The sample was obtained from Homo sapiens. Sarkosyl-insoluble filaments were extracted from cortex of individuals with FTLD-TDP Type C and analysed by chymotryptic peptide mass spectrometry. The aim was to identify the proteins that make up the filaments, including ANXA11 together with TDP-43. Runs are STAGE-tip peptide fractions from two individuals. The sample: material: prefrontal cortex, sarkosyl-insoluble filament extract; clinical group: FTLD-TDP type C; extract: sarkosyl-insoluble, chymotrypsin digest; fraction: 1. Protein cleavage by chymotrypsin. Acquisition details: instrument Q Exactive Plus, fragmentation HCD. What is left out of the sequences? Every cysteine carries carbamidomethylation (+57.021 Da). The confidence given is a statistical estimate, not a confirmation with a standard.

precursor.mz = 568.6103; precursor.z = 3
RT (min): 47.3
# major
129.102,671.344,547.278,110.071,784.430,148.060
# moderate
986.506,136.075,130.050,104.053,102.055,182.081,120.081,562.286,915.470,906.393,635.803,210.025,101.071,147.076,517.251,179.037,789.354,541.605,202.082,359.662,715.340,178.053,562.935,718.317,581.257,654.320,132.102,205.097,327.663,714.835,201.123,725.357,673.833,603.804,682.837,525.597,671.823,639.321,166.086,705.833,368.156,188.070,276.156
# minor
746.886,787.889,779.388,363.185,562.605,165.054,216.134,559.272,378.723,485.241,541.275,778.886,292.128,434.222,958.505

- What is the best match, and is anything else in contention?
  SNRVVDLMAHM(ox)ASKE
Confidence in the match: 0.99
Lower-ranked matches: none found

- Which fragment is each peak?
  b6 = 671.344, p-CH4SO+++ = 547.278, imm. H = 110.071, b7 = 784.430, y1 = 148.060, b9 = 986.506, y1-H2O = 130.050, imm. M = 104.053, imm. E = 102.055, b10++ = 562.286, b8 = 915.470, b11++ = 635.803, y7 = 789.354, b2 = 202.082, y6++ = 359.662, b13++ isotope = 715.340, p-NH3+++ = 562.935, y6 = 718.317, y5 = 581.257, b6-NH3 = 654.320, b6-NH3++ = 327.663, b13++ = 714.835, y7-CH4SO = 725.357, b13-H2O++ = 705.833, y2 = 276.156, b14++ isotope = 779.388, y3 = 363.185, p-H2O+++ = 562.605, SK internal = 216.134, b9-NH3++ = 485.241, b14++ = 778.886, y4 = 434.222

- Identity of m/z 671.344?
  The ion at m/z 671.344 is b6, corresponding to the first 6 residues (SNRVVD), charge 1+.